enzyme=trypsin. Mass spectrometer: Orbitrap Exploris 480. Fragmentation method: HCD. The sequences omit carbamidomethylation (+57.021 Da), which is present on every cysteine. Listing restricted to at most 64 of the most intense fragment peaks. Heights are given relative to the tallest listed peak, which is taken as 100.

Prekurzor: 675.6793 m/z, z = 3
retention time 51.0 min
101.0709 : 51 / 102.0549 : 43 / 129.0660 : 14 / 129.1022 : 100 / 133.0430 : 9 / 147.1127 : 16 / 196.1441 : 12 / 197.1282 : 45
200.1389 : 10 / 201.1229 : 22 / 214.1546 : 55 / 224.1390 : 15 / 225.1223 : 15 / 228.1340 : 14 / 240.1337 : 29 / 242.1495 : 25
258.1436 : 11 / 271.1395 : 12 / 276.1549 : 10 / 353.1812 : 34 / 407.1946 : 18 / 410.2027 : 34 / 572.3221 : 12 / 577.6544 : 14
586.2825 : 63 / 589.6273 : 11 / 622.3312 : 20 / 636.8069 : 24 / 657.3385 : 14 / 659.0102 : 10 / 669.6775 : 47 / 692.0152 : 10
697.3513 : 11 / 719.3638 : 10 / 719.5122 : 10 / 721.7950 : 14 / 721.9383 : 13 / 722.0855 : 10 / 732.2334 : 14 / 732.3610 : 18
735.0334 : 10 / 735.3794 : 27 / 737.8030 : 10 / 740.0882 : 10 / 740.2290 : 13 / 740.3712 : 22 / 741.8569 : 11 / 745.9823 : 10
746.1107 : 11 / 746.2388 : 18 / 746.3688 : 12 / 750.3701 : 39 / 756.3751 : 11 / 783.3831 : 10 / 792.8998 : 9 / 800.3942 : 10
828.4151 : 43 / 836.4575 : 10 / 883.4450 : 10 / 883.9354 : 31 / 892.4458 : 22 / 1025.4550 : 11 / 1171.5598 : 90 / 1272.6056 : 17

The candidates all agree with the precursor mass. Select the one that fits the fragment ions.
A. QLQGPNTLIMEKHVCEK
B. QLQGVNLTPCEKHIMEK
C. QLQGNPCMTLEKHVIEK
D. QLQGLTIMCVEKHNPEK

Select B (QLQGVNLTPCEKHIMEK). Matched b and y fragment ions: 6 for A, 12 for B, 5 for C and 5 for D.

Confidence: high
Peak identities:
101.0709: a1
102.0549: immonium E
129.1022: y1-H2O
133.0430: immonium C(cam)
147.1127: y1
200.1389: internal NL-CO
214.1546: a2
224.1390: b2-H2O
225.1223: b2-NH3
228.1340: internal NL
242.1495: b2
258.1436: y2-H2O
271.1395: internal GVN
276.1549: y2
353.1812: b3-NH3
407.1946: y3
410.2027: b4-NH3
586.2825: y9++
622.3312: b6-H2O
636.8069: y10++
657.3385: y5
669.6775: prec-H2O+++
741.8569: y12-NH3++
750.3701: y12++
828.4151: y14++
836.4575: b8-H2O
883.4450: y15-H2O++
883.9354: y15-NH3++
892.4458: y15++
1171.5598: y9
1272.6056: y10